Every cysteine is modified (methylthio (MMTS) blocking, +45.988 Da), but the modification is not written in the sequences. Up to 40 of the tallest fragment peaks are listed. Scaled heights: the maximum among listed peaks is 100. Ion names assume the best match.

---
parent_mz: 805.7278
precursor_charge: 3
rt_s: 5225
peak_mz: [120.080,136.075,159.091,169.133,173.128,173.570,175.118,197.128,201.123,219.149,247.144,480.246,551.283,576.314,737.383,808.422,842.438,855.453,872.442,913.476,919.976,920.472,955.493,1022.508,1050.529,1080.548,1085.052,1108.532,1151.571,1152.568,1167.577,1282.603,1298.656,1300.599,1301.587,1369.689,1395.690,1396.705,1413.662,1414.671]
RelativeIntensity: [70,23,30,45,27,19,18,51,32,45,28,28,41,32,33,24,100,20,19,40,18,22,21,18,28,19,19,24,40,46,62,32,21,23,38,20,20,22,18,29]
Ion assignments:
120.080 → imm F
159.091 → imm W
173.128 → a_2
201.123 → b_2
480.246 → y_4
551.283 → y_5
576.314 → internal PLHID
737.383 → y_7
808.422 → y_8
955.493 → y_9
1167.577 → y_11
1282.603 → y_12
1395.690 → y_13
1396.705 → y_13+i
Call: LSGDWNPLHIDPDFASVAGFEK
P(correct): 90%
Competing matches: none
PTMs: none | Molecular formula: C111H159N27O34 | Precursor error: +3.0 ppm | Cleavages seen: 9 of 21 | Taxon: Mus musculus | Residues whose order the peaks leave open: L1-S2, G3-H9, P12-D13, S16-V17, G19-K22

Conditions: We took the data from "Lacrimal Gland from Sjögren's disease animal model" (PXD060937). Sample organism: Mus musculus. Recorded for this sample: material: lacrimal gland; strain: NOR/LtJ (NOD-derived); health: Sjögren's disease model (dry eye); time: 38 weeks of age; extract: urea lysate, S-Trap tryptic digest. Proteins were subjected to digestion with trypsin. Measured on Orbitrap Fusion ETD (HCD).